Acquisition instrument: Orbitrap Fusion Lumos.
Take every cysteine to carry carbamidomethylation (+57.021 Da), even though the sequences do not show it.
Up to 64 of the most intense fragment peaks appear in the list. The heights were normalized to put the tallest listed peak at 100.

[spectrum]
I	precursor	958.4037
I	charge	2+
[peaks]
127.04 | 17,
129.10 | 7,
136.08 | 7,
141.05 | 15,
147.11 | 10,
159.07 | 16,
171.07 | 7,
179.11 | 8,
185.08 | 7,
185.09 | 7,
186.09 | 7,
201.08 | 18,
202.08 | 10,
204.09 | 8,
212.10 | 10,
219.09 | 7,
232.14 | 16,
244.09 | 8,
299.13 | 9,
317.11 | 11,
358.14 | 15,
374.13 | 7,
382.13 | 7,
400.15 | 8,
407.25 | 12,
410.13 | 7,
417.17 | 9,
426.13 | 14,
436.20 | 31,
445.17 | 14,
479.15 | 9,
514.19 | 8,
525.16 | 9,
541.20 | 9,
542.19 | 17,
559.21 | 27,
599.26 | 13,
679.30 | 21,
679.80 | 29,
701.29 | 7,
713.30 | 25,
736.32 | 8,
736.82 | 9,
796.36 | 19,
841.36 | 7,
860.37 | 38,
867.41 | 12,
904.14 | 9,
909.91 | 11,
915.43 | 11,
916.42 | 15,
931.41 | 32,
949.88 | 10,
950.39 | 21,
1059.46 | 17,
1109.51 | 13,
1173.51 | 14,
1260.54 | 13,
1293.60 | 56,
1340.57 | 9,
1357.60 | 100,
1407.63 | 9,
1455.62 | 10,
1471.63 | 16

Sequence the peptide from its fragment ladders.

Precursor (2+) at m/z 958.4037: neutral mass 1914.793 Da.

y series | from C-terminus | start H2O + H+ (19.018):
y2 232.14: +213.12 = a mass that would fit G + R, or N + V
y4 436.20: +204.06 = a mass that would fit G + M(+15.99)
y5 599.26: +163.06 = Y
y6 713.30: +114.04 = N
y7 860.37: +147.07 = F
y8 931.41: +71.04 = A
y9 1059.46: +128.05 = Q
y10 1173.51: +114.05 = N
y11 1260.54: +87.03 = S
y12 1357.60: +97.06 = P
y13 1471.63: +114.03 = N
Last y -> MH+ (whole peptide): 444.17 = an unassigned stretch

b ladder, starting at 1.007 for a proton, read from the N-terminus:
b2 202.08: +201.07 = a mass that would fit N + S
b3 317.11: +115.03 = D
b4 374.13: +57.02 = G
b5 445.17: +71.04 = A
b6 559.21: +114.04 = N

From these steps alone: [201.07 Da]DGANPSNQAFNY[204.06 Da][213.12 Da].

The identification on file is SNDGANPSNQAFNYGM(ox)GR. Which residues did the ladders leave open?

The gap of 201.07 is SN, calculated 201.075.
The gap of 204.06 is GM(ox), calculated 204.057.
The gap of 213.12 is GR, calculated 213.123.
Whole peptide: calculated 1914.791 Da, measured 1914.793.

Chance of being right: 99%
Peak annotations: y2 at 232.14, y4 at 436.20, y5 at 599.26, y6 at 713.30, y7 at 860.37, y8 at 931.41, y9 at 1059.46, y10 at 1173.51, y11 at 1260.54, y12 at 1357.60, y12^2 at 679.30, y13 at 1471.63, y13^2 at 736.32, b2 at 202.08, b3 at 317.11, b4 at 374.13, b5 at 445.17, b6 at 559.21, y7-CH4SO at 796.36, y8-CH4SO at 867.41, y10-CH4SO at 1109.51, y12-CH4SO at 1293.60, y12-NH3 at 1340.57, y13-CH4SO at 1407.63, b6-H2O at 541.20, b6-NH3 at 542.19, a5 at 417.17, internal PS at 185.09, internal AN at 186.09, internal NP at 212.10, internal DGA at 244.09, internal NPS at 299.13, internal NDGA at 358.14, imm. Y at 136.08, y12^2 13C at 679.80, y13^2 13C at 736.82